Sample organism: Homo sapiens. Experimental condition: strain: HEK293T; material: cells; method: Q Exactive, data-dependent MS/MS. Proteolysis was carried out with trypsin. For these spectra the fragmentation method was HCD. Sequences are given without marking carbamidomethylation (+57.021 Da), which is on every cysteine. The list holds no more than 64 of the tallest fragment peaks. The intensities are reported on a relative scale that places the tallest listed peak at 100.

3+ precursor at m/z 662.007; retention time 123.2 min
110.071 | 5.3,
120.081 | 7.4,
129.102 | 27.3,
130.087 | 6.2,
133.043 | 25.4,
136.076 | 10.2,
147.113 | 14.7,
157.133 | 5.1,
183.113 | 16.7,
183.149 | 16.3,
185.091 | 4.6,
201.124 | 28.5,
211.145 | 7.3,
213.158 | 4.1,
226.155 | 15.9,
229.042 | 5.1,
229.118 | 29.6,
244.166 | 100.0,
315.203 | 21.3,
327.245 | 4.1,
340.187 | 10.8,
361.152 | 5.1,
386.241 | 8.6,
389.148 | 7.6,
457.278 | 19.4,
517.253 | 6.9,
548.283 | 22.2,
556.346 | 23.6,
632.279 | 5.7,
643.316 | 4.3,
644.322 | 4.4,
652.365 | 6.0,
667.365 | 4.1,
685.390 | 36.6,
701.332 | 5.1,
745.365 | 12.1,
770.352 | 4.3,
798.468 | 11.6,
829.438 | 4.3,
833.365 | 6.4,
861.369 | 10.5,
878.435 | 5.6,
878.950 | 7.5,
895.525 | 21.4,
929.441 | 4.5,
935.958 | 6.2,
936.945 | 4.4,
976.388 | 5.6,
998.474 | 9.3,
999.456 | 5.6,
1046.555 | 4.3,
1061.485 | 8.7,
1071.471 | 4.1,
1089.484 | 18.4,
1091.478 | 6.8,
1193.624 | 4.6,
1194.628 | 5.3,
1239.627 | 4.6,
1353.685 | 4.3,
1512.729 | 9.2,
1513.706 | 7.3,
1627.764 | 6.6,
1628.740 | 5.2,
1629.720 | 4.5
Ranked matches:
- LDCSLRPSCPLEVAAAPK 99%
Explained intensity: 69% | Bond coverage: 14 of 17 | Taxon: Homo sapiens | Neutral mass: 1982.999 Da
Labelled peaks: [(147.113, "y1"), (244.166, "y2"), (315.203, "y3"), (386.241, "y4"), (457.278, "y5"), (556.346, "y6"), (685.390, "y7"), (798.468, "y8"), (895.525, "y9"), (1239.627, "y12"), (878.435, "y16 2+"), (935.958, "y17 2+"), (229.118, "b2"), (389.148, "b3"), (745.365, "b6"), (929.441, "b8"), (1089.484, "b9"), (129.102, "y1-H2O"), (130.087, "y1-NH3"), (226.155, "y2-H2O"), (1071.471, "b9-H2O"), (201.124, "a2"), (361.152, "a3"), (1061.485, "a9"), (183.149, "internal PL-CO"), (185.091, "internal PS"), (211.145, "internal PL"), (340.187, "internal PLE"), (517.253, "internal CSLR"), (133.043, "imm(C(cam))")]